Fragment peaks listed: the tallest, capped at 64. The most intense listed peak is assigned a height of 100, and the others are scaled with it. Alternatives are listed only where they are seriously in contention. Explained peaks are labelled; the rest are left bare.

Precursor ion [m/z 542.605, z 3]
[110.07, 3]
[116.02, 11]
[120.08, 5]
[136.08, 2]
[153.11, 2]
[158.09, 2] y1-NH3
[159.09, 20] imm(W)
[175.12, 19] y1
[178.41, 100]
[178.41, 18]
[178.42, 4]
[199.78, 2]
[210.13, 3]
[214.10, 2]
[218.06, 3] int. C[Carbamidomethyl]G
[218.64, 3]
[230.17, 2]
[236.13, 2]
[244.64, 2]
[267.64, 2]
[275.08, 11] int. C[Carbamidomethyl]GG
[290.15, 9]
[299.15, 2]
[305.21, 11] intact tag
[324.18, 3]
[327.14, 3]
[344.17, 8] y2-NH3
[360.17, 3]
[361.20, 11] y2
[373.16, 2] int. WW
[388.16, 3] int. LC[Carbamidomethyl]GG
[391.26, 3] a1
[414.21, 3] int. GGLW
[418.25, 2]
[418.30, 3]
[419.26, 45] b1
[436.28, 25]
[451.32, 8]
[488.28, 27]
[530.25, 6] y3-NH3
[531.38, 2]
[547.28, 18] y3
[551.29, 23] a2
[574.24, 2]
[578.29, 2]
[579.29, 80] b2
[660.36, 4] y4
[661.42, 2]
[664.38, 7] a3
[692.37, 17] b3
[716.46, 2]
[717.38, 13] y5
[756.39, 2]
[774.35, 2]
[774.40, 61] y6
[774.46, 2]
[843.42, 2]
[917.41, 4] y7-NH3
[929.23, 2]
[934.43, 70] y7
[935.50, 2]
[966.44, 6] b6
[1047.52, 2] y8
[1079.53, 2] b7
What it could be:
  [TMTpro]-NC[Carbamidomethyl]LC[Carbamidomethyl]GGLWWR (0.99)
Modified residues: a TMTpro tag on the N-terminus, carbamidomethylation on C2 and carbamidomethylation on C4; Chemical formula: C66[13C]7H109N19[15N]2O17S2; Monoisotopic mass: 1624.7927 Da; Backbone bonds with an ion: 9 of 9; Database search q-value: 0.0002; Order taken from the database: none

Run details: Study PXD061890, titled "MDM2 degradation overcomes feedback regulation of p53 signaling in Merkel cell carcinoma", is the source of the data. The sample derives from Homo sapiens. Enzyme: trypsin. Mass spectrometer Orbitrap Fusion Lumos, fragmentation HCD.